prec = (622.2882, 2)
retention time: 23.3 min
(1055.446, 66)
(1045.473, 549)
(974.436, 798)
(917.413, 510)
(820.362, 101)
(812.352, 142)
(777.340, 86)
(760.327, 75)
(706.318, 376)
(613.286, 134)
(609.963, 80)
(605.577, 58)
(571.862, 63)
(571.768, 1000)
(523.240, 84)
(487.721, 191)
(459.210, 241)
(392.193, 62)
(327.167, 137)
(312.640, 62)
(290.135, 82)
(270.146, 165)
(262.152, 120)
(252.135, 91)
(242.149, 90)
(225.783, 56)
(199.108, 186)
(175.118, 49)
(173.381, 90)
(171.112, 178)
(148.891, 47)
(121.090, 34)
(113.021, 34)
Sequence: TPAGPNPW[Dioxidation]ESR (prob. 85%)
PTMs: dioxidation on W8
Elemental formula: C53H78N16O19
Theoretical neutral mass: 1242.5629 Da
Cleavages seen: 8 of 10
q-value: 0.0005
Protein match: Cytochrome c oxidase subunit 1 (ctaD2, A0A0D8FS82)
Residues: 585-595
Precursor neutral mass: 1242.562 Da
Residues whose order the peaks leave open: P7-E9
Interpreted peaks:
ion	m/z
y1	175.12
y2	262.15
y5	706.32
y6	820.36
y7	917.41
y7²⁺	459.21
y8	974.44
y8²⁺	487.72
y9	1045.47
y9²⁺	523.24
y10²⁺	571.77
b2	199.11
b3	270.15
b4	327.17
b3-H2O	252.14
a2	171.11
a3	242.15
prec-H2O²⁺	613.29

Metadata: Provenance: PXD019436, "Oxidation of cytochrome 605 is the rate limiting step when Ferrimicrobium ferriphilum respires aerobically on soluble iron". The sample was prepared from Ferrimicrobium acidiphilum DSM 19497. The sample: strain: DSM 19497; material: cells. Peptides were produced with trypsin as the protease. Instrument: Orbitrap Fusion, HCD.